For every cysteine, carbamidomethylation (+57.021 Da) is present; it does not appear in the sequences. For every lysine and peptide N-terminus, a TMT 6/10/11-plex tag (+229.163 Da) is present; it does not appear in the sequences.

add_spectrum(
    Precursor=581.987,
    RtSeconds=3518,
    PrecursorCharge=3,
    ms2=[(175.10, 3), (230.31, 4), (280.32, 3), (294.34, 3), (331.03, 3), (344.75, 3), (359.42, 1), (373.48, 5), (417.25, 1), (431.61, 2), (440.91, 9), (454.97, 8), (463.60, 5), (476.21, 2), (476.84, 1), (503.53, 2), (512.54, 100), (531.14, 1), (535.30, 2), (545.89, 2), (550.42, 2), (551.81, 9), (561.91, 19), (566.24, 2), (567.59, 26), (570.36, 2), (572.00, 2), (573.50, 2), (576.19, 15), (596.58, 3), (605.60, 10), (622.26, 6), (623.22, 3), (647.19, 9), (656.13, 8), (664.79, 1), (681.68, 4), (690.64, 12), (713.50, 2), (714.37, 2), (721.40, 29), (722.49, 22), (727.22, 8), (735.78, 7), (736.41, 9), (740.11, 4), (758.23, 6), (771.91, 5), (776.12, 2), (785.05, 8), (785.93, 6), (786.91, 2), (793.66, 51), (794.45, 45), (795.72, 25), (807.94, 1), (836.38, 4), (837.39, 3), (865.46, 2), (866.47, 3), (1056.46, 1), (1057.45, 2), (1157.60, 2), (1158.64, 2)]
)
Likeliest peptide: KTGYDVSTCVR
Probability correct: 99%
Modifications: only the fixed ones
Molecular formula: C69[13C]8H128N18[15N]2O23S
Monoisotopic mass: 1742.9391 Da
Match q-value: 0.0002
Source protein: Luminal-binding protein 4 (PAPYR_3039, A0ABQ8UTB7)
Protein positions: 379-389
Neutral mass: 1742.939 Da
Residues whose order the peaks leave open: none
Peak annotations: y1 at 175.10, y4 at 535.30, y5 at 622.26, y6 at 721.40, y7 at 836.38, y9 at 1056.46, b1^2 at 294.34, b2^2 at 344.75, b3^2 at 373.48, b4^2 at 454.97, b5^2 at 512.54, b6^2 at 561.91, b7^2 at 605.60, b8^2 at 656.13, b9^2 at 735.78, parent-H2O^3 at 576.19, y5 13C at 623.22, y7 13C at 837.39

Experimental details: In terms of species, the sample is from Paratrimastix pyriformis. Recorded for this sample: material: cells; tmt channels: differential centrifugation subcellular fractions (LOPIT). Proteins were cut into peptides with trypsin. Mass spectrometer: Orbitrap Fusion. Fragmentation method: CID. Expect fragment mass errors of up to 0.5 m/z.